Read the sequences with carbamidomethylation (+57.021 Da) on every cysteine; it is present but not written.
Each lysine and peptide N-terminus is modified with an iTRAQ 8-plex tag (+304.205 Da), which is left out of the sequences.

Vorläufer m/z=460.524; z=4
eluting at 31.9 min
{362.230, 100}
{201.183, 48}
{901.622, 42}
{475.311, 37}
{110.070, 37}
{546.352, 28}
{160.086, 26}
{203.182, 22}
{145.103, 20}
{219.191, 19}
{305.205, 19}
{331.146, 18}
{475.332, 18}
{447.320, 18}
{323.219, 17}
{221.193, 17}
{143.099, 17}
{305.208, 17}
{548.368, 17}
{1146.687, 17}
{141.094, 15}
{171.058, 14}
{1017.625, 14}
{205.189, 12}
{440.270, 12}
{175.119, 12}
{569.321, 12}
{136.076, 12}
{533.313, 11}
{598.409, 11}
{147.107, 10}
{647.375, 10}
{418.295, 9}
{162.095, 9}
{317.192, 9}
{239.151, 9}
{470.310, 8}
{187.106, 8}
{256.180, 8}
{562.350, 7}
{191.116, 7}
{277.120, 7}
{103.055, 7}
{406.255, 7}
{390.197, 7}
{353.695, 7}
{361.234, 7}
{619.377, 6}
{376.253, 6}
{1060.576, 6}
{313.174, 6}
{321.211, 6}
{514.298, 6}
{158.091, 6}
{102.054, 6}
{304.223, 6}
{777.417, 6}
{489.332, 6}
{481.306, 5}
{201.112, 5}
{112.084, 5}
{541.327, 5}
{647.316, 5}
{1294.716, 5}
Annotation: {"y2 +PK": 548.368, "y6": 1017.625, "y7 +E": 1146.687, "y8 2+ +F": 647.375, "b1 +G": 362.230, "b2 +I": 475.311, "b3 +A": 546.352, "a2": 447.320, "imm(E)": 102.054}
Candidate sequences: {"GIAFEDVRVPK": "99%"}
PTMs: only the fixed ones | Chemical formula: C70[13C]14H139N21[15N]2O22 | Explained intensity: 27% | Bond coverage: 6 of 10 | Neutral mass: 1838.067 Da | Order not shown by the fragments: D6-V9, P10-K11

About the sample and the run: organism=Mus musculus. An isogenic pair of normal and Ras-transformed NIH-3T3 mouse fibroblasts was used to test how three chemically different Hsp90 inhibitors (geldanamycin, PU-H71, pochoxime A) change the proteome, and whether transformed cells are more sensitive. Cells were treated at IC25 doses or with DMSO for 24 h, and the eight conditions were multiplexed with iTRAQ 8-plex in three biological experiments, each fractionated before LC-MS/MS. Recorded for this sample: material: cultured fibroblast cells; time: 24 h treatment; medium: DMEM with 10% fetal bovine serum; mixed in run: normal NIH-3T3 and Ras-transformed NIH-3T3 cells treated with vehicle (DMSO), geldanamycin, PU-H71 or pochoxime A. Proteolysis was carried out with trypsin. Measured on TripleTOF 5600.